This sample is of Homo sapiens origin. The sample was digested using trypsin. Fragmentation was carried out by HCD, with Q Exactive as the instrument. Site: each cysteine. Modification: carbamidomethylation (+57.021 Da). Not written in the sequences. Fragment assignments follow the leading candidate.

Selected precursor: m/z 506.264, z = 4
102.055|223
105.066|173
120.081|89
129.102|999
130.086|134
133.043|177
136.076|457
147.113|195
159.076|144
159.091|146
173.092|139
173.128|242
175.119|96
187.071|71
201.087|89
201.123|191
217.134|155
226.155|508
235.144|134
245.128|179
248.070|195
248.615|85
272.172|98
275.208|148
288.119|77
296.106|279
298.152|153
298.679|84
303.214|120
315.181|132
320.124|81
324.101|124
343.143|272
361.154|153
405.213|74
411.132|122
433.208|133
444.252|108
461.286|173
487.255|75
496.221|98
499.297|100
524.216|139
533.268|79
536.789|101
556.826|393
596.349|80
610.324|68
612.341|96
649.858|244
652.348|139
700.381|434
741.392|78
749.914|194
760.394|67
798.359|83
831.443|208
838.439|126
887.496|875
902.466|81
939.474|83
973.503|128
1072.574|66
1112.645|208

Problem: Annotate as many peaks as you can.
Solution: 147.113 y1; 275.208 y2; 461.286 y3; 887.496 y7; 444.252 y7^2+; 1112.645 y9; 556.826 y9^2+; 649.858 y11^2+; 700.381 y12^2+; 749.914 y13^2+; 831.443 y14^2+; 201.123 b2; 361.154 b3; 524.216 b4; 129.102 y1-18; 130.086 y1-17; 499.297 y8-18^2+; 612.341 y10-18^2+; 902.466 y15-18^2+; 343.143 b3-18; 173.128 a2; 496.221 a4; 159.076 internal TG; 187.071 internal GE; 226.155 internal PK; 248.070 internal SC; 288.119 internal TGE; 296.106 internal CY-28; 315.181 internal WK; 324.101 internal CY; 411.132 internal SCY; 741.392 internal PETVWK; 102.055 Imm-E; 133.043 Imm-C(cam); 136.076 Imm-Y; 159.091 Imm-W

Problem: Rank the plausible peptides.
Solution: LSCYVTGEPKPETVWKK
Assignment confidence: firm, 99%

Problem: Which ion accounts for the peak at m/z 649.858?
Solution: m/z 649.858: y11^2+, the last 11 residues (GEPKPETVWKK), charge 2+.